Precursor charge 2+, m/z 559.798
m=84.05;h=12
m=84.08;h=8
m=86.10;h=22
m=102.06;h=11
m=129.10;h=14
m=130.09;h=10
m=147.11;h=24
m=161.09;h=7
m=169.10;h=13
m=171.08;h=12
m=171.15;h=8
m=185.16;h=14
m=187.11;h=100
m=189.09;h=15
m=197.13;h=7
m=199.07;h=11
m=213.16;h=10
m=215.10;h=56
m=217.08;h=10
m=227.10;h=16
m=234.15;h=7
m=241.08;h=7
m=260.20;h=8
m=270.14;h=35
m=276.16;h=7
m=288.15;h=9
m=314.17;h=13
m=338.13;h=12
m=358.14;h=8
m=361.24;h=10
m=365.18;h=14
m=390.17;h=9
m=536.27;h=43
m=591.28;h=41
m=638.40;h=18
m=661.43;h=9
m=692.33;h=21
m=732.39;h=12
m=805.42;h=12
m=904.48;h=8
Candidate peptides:
1) DVVLTPEMSK	very high, 99%
PTMs: none | Molecular formula: C48H83N11O17S | Calculated monoisotopic mass: 1117.5689 Da | Share of listed intensity explained: 62% | Cleavages seen: 7 of 9 | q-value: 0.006 | Precursor neutral mass: 1117.581 Da | Order not shown by the fragments: D1-V2, P6-E7
Explained peaks: a2 = 187.11 | b2 = 215.10 | y5 = 591.28 | y1 = 147.11 | imm. L/I = 86.10 | y6 = 692.33 | int. PE = 227.10 | int. VL-CO = 185.16 | y1-H2O = 129.10 | y3 = 365.18 | b3 = 314.17 | y7 = 805.42 | imm. E-H2O = 84.05 | imm. E = 102.06 | int. VL = 213.16 | y1-NH3 = 130.09 | y8 = 904.48 | int. PEM = 358.14 | imm. K-NH3 = 84.08 | y2 = 234.15

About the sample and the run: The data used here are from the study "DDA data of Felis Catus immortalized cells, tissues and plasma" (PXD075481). Sample origin: Felis catus. Resource study building a PeptideAtlas of the domestic cat proteome from immortalized feline cell lines, several tissues and serum using DDA proteomics. Tissues come from a single healthy cat, acquired as technical replicate runs; the aim is identification coverage, not comparison between groups. Tissue homogenized in 8 M urea, reduced (TCEP), alkylated (iodoacetamide), trypsin digested, C18 cleaned; nanoLC DDA on Q Exactive HF, mostly 4 h gradients, three replicate runs per tissue. Proteolysis was carried out with trypsin. How were the spectra acquired? On Q Exactive HF, using HCD.